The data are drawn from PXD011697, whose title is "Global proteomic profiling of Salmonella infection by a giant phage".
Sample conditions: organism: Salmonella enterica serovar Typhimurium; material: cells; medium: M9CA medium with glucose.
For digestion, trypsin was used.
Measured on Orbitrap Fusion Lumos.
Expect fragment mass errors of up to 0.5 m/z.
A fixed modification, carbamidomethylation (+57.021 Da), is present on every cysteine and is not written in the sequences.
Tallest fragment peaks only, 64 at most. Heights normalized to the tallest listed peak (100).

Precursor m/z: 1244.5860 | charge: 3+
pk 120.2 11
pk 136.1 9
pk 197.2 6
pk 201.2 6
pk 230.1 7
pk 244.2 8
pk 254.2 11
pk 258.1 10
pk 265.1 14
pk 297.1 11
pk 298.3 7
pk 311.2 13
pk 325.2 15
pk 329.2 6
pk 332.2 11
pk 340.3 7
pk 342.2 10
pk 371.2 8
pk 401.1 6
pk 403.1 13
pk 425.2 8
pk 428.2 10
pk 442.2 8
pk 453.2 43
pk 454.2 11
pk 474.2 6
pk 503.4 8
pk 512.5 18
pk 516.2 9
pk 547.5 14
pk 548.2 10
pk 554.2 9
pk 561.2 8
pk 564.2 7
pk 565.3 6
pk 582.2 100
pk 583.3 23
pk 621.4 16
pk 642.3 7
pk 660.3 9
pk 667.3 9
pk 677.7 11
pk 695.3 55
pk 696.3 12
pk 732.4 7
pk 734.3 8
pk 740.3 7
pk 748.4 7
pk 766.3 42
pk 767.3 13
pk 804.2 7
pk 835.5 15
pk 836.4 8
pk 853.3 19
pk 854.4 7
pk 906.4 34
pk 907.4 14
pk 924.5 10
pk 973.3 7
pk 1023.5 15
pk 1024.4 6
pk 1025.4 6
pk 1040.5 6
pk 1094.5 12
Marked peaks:
120.2	imm. F
136.1	imm. Y
265.1	y2
428.2	y3
740.3	b8
906.4	b19-H2O++
Proposed sequence: LGGAQEIANAVAFLASDEASYITGETLHVNGGM(ox)YM(ox)V (confidence 60%)